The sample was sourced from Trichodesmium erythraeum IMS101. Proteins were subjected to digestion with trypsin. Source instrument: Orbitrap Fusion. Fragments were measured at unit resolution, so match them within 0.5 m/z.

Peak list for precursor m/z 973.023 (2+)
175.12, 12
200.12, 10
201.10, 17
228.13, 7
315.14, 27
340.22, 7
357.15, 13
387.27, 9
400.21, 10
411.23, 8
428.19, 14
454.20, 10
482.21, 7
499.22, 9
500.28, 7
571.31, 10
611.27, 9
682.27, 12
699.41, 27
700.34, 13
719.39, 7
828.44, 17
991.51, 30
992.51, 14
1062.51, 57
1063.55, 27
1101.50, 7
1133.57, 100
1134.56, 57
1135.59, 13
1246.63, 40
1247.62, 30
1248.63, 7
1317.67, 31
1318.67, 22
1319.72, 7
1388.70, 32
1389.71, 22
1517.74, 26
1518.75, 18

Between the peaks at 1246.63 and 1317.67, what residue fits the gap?
They sit 71.04 apart, and that matches alanine (A) (residue mass 71.04).

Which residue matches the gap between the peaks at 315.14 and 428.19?
The distance between the peaks is 113.05, which fits the residue mass of leucine or isoleucine (L/I), 113.08.

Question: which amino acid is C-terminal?
R (arginine).

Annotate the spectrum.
{"y1": 175.12, "b2": 201.10, "b3": 315.14, "y3": 387.27, "a4": 400.21, "b4-NH3": 411.23, "b4": 428.19, "y4-H2O": 482.21, "y4": 500.28, "y5": 571.31, "b6-NH3": 611.27, "b7-NH3": 682.27, "y6": 699.41, "y6 iso1": 700.34, "y7": 828.44, "y8": 991.51, "y8 iso1": 992.51, "y9": 1062.51, "y9 iso1": 1063.55, "y10": 1133.57, "y10 iso1": 1134.56, "y11": 1246.63, "y11 iso1": 1247.62, "y12": 1317.67, "y12 iso1": 1318.67, "y13": 1388.70, "y13 iso1": 1389.71, "y14": 1517.74, "y14 iso1": 1518.75}

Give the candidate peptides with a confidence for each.
AENIEAAIAAYEQALLVR
Match confidence: firm